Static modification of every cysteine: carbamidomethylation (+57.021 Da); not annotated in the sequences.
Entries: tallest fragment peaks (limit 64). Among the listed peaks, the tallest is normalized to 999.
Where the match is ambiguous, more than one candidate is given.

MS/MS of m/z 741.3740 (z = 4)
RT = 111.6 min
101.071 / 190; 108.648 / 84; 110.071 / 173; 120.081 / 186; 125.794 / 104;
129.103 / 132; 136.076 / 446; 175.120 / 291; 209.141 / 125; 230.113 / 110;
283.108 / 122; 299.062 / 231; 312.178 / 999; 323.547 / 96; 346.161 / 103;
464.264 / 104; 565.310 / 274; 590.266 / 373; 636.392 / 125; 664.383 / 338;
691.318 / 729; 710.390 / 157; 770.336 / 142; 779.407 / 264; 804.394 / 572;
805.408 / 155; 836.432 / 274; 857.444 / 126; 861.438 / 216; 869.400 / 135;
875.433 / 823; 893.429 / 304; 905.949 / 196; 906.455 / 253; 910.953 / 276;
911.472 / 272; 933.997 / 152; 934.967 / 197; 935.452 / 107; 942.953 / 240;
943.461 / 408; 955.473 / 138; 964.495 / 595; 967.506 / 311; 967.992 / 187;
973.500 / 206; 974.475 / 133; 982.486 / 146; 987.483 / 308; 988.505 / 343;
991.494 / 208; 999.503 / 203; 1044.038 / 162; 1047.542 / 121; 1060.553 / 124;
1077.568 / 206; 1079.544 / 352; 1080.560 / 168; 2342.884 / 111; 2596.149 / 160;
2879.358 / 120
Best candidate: ERPVTVNGQIVSRPMM(ox)YLALTYDHR
Assignment confidence: 0.50
Could also be: ERPVTVNGQIVSRPM(ox)MYLALTYDHR 0.40
From protein: Dihydrolipoyllysine-residue succinyltransferase component of 2-oxoglutarate dehydrogenase complex, mitochondrial (KGD2, P19262)
Location: 412-436
Species: Saccharomyces cerevisiae
Assigned peaks for the leading candidate: [(101.071, "Q immonium"), (110.071, "H immonium"), (136.076, "Y immonium"), (175.120, "y(1)+"), (312.178, "y(2)+"), (346.161, "y(5)++"), (464.264, "b(4)-H2O+"), (565.310, "b(5)-H2O+"), (590.266, "y(4)+"), (664.383, "b(6)-H2O+"), (691.318, "y(5)+"), (710.390, "b(13)-NH3++"), (779.407, "b(7)-NH3+"), (804.394, "y(6)+"), (836.432, "b(8)-NH3+"), (875.433, "y(7)+"), (906.455, "b(16)++"), (934.967, "y(15)++"), (964.495, "b(9)-NH3+"), (982.486, "y(16)-H2O++"), (988.505, "y(8)+"), (991.494, "y(16)++"), (1077.568, "b(10)-NH3+")]

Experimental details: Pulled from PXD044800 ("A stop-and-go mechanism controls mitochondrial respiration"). The sample was sourced from Saccharomyces cerevisiae. The sample: material: mitochondria. Protein digestion was performed with trypsin. MS/MS acquired on Orbitrap Exploris 480.